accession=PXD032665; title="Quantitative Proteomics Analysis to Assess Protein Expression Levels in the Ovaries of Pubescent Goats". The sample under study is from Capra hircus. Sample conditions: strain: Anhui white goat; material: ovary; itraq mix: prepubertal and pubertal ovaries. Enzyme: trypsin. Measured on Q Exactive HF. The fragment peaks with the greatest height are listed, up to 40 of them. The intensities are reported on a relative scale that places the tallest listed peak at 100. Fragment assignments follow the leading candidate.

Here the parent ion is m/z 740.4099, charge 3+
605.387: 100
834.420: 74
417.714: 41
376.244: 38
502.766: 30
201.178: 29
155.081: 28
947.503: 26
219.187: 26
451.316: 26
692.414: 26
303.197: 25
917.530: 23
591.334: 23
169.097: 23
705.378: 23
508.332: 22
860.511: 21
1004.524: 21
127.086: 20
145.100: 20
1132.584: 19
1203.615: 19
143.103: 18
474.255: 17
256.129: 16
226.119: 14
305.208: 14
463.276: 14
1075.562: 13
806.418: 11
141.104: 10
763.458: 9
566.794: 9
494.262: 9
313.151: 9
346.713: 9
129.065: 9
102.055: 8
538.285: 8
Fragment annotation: 451.316 y1 +K(+304.21), 508.332 y2 +G, 605.387 y3 +P, 303.197 y3^2, 692.414 y4 +S, 346.713 y4^2, 763.458 y5 +A, 860.511 y6 +P, 917.530 y7 +G, 376.244 b1 +(+304.21)-A, 463.276 b2 +S, 591.334 b3 +Q, 705.378 b4 +N, 834.420 b5 +E, 947.503 b6 +L, 1004.524 b7 +G, 1075.562 b8 +A, 1132.584 b9 +G, 1203.615 b10 +A, 806.418 y15-NH3^2, 127.086 int(GP-CO), 129.065 int(GA), 155.081 int(GP), 169.097 int(PA), 226.119 int(GPA), 256.129 int(PAS), 313.151 int(GPAS), 102.055 Imm-E, 305.208 cleaved tag
Match: (+304.21)-ASQNELGAGAVGPASPGK(+304.21)
Estimated probability: 99%
Modifications: an iTRAQ 8-plex tag on the N-terminus and an iTRAQ 8-plex tag on K18 | Elemental formula: C81[13C]14H159N27[15N]2O31 | Theoretical neutral mass: 2218.2167 Da | Bonds covered: 17 of 17 | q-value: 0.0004 | Residues whose order the peaks leave open: none